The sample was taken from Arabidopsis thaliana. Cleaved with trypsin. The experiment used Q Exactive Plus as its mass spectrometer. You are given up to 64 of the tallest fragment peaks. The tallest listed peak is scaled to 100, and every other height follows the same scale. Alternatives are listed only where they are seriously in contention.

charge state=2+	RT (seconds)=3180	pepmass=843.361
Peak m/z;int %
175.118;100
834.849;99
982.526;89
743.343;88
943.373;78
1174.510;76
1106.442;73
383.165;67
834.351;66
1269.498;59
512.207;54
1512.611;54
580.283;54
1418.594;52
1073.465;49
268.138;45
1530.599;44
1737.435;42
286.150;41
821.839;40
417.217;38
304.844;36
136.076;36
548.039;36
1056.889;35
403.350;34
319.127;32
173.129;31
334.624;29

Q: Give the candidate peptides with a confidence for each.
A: (pyro)-QRDETNSEYYQNR [0.99]

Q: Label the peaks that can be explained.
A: 175.118: y1, 834.849: parent-NH3++, 743.343: y5, 943.373: b8, 1174.510: y9, 1106.442: b9, 383.165: b3, 834.351: parent-H2O++, 1269.498: b10, 512.207: b4, 580.283: y4, 1418.594: y11, 1073.465: y8, 268.138: b2, 417.217: y3, 136.076: Y immonium

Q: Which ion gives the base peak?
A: Ion y1 is the peak at m/z 175.118: the last residue (R), charge 1+.